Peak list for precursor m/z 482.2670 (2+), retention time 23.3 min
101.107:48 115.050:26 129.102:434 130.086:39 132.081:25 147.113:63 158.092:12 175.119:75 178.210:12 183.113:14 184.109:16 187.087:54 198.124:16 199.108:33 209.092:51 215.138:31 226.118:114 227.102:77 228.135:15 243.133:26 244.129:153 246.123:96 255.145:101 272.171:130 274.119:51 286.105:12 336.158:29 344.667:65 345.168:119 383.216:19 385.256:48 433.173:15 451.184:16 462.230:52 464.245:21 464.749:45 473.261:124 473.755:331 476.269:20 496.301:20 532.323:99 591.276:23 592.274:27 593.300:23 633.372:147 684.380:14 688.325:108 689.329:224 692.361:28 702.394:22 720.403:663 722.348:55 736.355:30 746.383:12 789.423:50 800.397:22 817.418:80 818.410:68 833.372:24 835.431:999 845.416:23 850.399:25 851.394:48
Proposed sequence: KN(deam)STFIPR
Confidence: very strong, 99%
Mods: deamidation on N2
Formula: C43H70N12O13
Calculated monoisotopic mass: 962.5185 Da
Precursor mass error: +0.9 ppm
Order not fixed by the main ion series: none
Fragment matches: 101.107: a1, 158.092: y1-NH3, 175.119: y1, 226.118: b2-H2O, 227.102: b2-NH3, 244.129: b2, 255.145: y2-NH3, 272.171: y2, 336.158: internal STF, 385.256: y3, 451.184: internal N(deam)STF, 473.261: p-H2O²⁺, 473.755: p-NH3²⁺, 532.323: y4, 633.372: y5, 692.361: b6, 702.394: y6-H2O, 720.403: y6, 817.418: y7-H2O, 818.410: y7-NH3, 835.431: y7

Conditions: Sample details: run type: standard; material: synthetic tryptic peptide pool. Fragment spectra were generated by HCD and measured on Orbitrap Fusion ETD. These are synthetic peptides, not a digest.